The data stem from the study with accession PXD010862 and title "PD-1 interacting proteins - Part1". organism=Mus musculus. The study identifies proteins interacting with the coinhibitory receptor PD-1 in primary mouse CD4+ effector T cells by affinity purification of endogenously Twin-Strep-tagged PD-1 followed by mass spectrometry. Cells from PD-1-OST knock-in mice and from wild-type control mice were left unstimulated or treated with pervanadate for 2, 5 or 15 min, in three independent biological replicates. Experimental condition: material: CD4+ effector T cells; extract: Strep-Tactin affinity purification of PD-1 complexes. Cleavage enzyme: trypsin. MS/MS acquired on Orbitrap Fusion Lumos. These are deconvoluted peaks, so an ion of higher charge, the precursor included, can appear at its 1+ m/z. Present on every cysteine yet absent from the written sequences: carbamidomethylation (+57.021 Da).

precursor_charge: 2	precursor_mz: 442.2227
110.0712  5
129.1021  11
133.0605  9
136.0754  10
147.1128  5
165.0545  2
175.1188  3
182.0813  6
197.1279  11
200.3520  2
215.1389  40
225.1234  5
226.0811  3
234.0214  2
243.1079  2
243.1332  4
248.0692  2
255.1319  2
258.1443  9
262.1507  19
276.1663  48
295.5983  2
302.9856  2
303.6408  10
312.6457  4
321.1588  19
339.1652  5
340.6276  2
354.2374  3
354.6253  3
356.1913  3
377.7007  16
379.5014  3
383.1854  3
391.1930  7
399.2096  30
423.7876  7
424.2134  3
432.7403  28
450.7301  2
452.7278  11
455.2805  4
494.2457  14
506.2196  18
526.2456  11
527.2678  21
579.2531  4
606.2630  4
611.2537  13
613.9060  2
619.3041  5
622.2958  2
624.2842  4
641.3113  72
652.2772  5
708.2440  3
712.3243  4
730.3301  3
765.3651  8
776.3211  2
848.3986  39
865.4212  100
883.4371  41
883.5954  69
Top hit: ELNQHSR - 0.99
Mods: none | Calculated monoisotopic mass: 882.4308 Da | Precursor mass error: +0.1 ppm | Matched intensity: 36% | Bonds covered: 6 of 6 | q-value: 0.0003 | Taxon: Mus musculus | Neutral mass: 882.431 Da | Order taken from the database: none
Peaks accounted for:
110.0712  5 <H immonium>
129.1021  11 <?>
133.0605  9 <?>
136.0754  10 <?>
147.1128  5 <?>
165.0545  2 <?>
175.1188  3 <y1>
182.0813  6 <?>
197.1279  11 <?>
200.3520  2 <?>
215.1389  40 <a2>
225.1234  5 <b2-H2O>
226.0811  3 <?>
234.0214  2 <?>
243.1079  2 <?>
243.1332  4 <b2>
248.0692  2 <?>
255.1319  2 <y4-H2O 2+>
258.1443  9 <?>
262.1507  19 <y2>
276.1663  48 <?>
295.5983  2 <?>
302.9856  2 <?>
303.6408  10 <?>
312.6457  4 <y5-NH3 2+>
321.1588  19 <y5 2+>
339.1652  5 <b3-H2O>
340.6276  2 <?>
354.2374  3 <?>
354.6253  3 <?>
356.1913  3 <internal-LNQ>
377.7007  16 <y6 2+>
379.5014  3 <?>
383.1854  3 <?>
391.1930  7 <?>
399.2096  30 <y3>
423.7876  7 <?>
424.2134  3 <?>
432.7403  28 <?>
450.7301  2 <?>
452.7278  11 <?>
455.2805  4 <?>
494.2457  14 <?>
506.2196  18 <?>
526.2456  11 <?>
527.2678  21 <y4>
579.2531  4 <?>
606.2630  4 <?>
611.2537  13 <?>
613.9060  2 <?>
619.3041  5 <?>
622.2958  2 <b5>
624.2842  4 <y5-NH3>
641.3113  72 <y5>
652.2772  5 <?>
708.2440  3 <?>
712.3243  4 <?>
730.3301  3 <?>
765.3651  8 <?>
776.3211  2 <?>
848.3986  39 <?>
865.4212  100 <?>
883.4371  41 <precursor>
883.5954  69 <?>